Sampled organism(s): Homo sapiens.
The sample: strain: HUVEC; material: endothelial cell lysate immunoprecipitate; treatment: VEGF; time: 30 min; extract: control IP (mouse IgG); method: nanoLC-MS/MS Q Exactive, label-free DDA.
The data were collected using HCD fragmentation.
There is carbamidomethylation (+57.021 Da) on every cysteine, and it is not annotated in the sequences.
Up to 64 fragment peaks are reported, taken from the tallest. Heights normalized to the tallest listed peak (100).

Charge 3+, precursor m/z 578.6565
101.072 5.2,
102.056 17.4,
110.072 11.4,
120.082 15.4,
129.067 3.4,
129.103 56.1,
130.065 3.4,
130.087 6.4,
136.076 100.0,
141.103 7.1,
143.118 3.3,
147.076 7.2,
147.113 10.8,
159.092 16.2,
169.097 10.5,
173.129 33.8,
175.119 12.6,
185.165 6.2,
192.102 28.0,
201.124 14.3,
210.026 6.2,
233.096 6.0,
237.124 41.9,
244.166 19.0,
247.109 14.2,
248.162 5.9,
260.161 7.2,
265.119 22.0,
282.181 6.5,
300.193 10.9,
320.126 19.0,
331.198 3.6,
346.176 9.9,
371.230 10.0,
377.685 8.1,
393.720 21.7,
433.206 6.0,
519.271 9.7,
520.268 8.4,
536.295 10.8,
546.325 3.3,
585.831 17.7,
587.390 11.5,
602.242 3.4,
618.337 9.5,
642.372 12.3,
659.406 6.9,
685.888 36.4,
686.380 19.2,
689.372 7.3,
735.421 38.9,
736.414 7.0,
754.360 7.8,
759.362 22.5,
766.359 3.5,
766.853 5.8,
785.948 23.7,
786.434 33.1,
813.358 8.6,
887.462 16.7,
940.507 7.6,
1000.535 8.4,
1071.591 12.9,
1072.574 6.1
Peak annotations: y1+ +K (147.11), y2+ +P (244.17), y3+ +S (331.20), y7+ (759.36), y8+ +K (887.46), y10+ +AI (1071.59), y10++ (536.30), y11++ +V (585.83), y12++ +L (642.37), y13++ +S (685.89), y14++ +V (735.42), y15++ +T (785.95), b2+ +YT (265.12), y1-H2O+ (129.10), y1-NH3+ (130.09), b2-H2O+ (247.11), b3-H2O+ (346.18), b4-H2O+ (433.21), a2+ (237.12), internal-TV-CO (173.13), internal-TV (201.12), internal-VSL-H2O (282.18), internal-VSL (300.19), internal-SLVA (371.23), imm. Q (101.07), imm. E (102.06), imm. Y (136.08)
Leading candidate: YTVSLVAIKGNQESPK
How sure: very strong, 99%
Chemical formula: C77H128N20O25; Theoretical neutral mass: 1732.9359 Da; Cleavages seen: 11 of 15; Source protein: Fibronectin (FN1, P02751); Position in protein: 1062-1077; Measured neutral mass: 1732.948 Da